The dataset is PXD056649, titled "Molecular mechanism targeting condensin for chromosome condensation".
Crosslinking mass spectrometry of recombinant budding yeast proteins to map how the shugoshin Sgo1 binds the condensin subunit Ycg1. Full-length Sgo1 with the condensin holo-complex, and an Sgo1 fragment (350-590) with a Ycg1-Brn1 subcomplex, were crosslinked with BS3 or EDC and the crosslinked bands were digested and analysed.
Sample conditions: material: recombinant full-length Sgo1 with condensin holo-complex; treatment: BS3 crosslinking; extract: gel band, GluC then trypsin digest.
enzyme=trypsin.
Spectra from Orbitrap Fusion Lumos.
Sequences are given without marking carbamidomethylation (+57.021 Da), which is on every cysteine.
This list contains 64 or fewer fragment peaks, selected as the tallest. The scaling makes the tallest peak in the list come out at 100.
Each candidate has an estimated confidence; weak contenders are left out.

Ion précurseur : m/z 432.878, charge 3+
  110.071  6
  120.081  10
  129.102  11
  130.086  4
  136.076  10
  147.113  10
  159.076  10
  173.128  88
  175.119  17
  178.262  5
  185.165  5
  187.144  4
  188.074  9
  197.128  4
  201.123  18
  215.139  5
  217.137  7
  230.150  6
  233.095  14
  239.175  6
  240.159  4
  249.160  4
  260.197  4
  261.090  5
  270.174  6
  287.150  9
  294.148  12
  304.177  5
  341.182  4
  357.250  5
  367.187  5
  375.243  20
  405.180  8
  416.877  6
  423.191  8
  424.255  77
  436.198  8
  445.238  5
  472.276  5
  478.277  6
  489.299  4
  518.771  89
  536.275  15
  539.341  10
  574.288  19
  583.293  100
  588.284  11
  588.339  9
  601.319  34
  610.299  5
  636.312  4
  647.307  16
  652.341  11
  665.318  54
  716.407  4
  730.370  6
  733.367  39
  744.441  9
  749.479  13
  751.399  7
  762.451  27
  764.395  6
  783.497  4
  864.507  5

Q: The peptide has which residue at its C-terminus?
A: That is arginine (R).

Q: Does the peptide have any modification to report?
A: No modification to report.

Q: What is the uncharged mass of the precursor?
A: 1295.612 Da, which is the difference m/z − 1.00728 multiplied by 3.

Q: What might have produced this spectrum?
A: MEFRPSLTCR, 0.99

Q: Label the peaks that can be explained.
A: 120.081 [imm. F], 175.119 [y1], 233.095 [a2], 261.090 [b2], 367.187 [y6²⁺], 436.198 [y3], 445.238 [y7²⁺], 518.771 [y8²⁺], 574.288 [y9-H2O²⁺], 583.293 [y9²⁺], 636.312 [y5], 733.367 [y6]

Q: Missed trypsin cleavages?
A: Missed sites: 0.

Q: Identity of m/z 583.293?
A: m/z 583.293: y9²⁺, the last 9 residues (EFRPSLTCR), charge 2+.